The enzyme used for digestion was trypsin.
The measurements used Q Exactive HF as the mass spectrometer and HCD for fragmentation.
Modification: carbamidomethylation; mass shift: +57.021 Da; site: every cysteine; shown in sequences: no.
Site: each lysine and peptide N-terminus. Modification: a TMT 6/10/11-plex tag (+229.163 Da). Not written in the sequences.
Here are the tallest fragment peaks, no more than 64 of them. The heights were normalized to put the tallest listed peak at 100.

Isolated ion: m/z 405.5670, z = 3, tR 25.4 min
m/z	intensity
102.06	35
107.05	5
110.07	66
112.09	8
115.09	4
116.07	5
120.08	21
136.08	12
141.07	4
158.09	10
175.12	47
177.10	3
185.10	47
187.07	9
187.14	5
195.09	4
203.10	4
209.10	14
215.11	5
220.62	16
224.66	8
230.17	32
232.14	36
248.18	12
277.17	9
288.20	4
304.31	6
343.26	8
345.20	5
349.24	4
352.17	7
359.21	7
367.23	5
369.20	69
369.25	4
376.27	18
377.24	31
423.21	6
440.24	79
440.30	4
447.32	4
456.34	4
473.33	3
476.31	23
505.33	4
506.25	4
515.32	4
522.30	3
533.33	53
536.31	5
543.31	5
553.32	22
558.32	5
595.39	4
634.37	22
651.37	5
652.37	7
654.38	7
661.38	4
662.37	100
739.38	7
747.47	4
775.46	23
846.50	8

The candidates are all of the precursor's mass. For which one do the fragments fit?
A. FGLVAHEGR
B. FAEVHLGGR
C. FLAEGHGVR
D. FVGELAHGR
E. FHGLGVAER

Option: D; peptide: FVGELAHGR. The number of matched b and y ions is 3 for A, 3 for B, 2 for C, 15 for D and 2 for E.

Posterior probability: 99%
Ions assigned:
  662.37 b4
  440.24 y4
  369.20 y3
  110.07 imm. H
  533.33 b3
  175.12 y1
  185.10 y3^2+
  232.14 y2
  102.06 imm. E
  230.17 tag ion
  377.24 b1
  775.46 b5
  476.31 b2
  634.37 a4
  553.32 y5
  120.08 imm. F
  220.62 y4^2+
  209.10 int. AH
  158.09 y1-17
  187.07 int. GE
  277.17 y5^2+
  112.09 imm. R-17
  846.50 b6
  352.17 y3-17
  739.38 y7
  423.21 y4-17
  215.11 y2-17
  349.24 a1
  515.32 b3-18
  195.09 int. HG